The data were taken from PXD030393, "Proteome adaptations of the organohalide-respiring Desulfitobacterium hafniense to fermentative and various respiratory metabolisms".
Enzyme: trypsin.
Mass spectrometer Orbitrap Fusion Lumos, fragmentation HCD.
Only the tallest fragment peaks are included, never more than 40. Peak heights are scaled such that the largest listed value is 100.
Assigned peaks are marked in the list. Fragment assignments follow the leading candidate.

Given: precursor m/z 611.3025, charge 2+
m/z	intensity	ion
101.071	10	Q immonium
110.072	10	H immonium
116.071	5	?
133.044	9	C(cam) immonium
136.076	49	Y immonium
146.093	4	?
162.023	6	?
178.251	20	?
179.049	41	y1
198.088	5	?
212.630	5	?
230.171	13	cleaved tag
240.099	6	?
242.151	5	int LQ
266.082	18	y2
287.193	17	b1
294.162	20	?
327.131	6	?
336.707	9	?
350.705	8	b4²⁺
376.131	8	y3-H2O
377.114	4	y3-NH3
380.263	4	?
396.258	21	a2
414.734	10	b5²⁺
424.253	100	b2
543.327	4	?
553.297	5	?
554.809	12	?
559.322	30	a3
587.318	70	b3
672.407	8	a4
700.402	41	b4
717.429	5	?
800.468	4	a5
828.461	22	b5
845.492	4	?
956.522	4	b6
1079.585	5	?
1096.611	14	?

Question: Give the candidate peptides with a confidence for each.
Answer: [TMT6plex]-GHYLQQSC[Carbamidomethyl] [99%]